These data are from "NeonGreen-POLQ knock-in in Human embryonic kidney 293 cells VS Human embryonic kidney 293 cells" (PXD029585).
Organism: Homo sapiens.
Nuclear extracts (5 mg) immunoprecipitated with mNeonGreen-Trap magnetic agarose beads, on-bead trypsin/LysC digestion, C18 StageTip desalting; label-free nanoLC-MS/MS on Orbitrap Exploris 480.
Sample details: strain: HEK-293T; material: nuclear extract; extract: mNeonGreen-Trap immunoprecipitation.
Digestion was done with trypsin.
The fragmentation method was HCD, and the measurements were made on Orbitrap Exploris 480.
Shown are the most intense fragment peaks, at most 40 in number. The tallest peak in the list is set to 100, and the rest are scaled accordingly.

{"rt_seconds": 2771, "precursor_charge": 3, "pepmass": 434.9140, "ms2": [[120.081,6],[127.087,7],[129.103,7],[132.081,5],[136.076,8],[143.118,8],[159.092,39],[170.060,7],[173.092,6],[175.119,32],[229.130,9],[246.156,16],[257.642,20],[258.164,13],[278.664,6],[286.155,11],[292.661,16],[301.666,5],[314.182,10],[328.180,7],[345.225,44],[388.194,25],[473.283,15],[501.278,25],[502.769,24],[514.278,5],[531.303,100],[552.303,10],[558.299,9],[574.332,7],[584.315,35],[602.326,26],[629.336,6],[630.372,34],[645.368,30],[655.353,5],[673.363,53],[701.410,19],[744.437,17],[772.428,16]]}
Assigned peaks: 159.092 is imm. W, 173.092 is internal TA, 175.119 is y(1), 229.130 is y(2)-17, 246.156 is y(2), 257.642 is y(4)-17(2+), 286.155 is internal VW, 292.661 is b(6)-18(2+), 301.666 is b(6)(2+), 328.180 is b(7)-18(2+), 345.225 is y(3), 388.194 is b(4), 473.283 is a(5), 501.278 is b(5), 514.278 is y(4)-17, 531.303 is y(4), 574.332 is a(6), 584.315 is b(6)-18, 602.326 is b(6), 630.372 is y(5), 645.368 is a(7), 655.353 is b(7)-18, 673.363 is b(7), 701.410 is y(6), 744.437 is a(8), 772.428 is b(8)
Potential peptides:
- RSSGLTAVWVAR	0.99
PTMs: none | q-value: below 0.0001 | Species: Homo sapiens | Neutral mass: 1301.720 Da | Order taken from the database: R1-G4